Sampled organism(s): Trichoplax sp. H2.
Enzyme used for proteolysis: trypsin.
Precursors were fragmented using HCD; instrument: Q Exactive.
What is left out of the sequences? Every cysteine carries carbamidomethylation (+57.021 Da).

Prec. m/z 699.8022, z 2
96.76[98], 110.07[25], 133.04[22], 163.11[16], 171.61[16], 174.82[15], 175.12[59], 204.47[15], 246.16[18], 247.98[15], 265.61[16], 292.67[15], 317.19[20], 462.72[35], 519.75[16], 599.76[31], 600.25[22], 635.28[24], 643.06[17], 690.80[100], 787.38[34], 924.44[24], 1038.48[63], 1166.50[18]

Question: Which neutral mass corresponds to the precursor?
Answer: By the relation M = (m/z − 1.00728) × 2, M is 1397.590 Da.

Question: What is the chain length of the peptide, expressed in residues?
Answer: 13 residues long.

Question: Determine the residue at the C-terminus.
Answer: Arginine, i.e. R.

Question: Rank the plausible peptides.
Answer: EACGGHGFHEAAR
ID confidence: 0.99

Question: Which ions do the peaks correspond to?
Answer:
690.80 prec-H2O^2+
1038.48 y10
175.12 y1
462.72 y8^2+
787.38 y7
599.76 y11^2+
110.07 Imm-H
635.28 y12^2+
924.44 y8
133.04 Imm-C(cam)
317.19 y3
246.16 y2
519.75 y10^2+

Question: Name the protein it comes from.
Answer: Acyl-coenzyme A oxidase (TRIADDRAFT_18987, B3RJW6, Trichoplax adhaerens), residues 422 to 434.

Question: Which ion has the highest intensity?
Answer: Peak m/z 690.80 -> prec-H2O^2+: the whole peptide after loss of water.

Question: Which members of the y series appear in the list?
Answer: y1, y2, y3, y7, y8, y10, y11 and y12.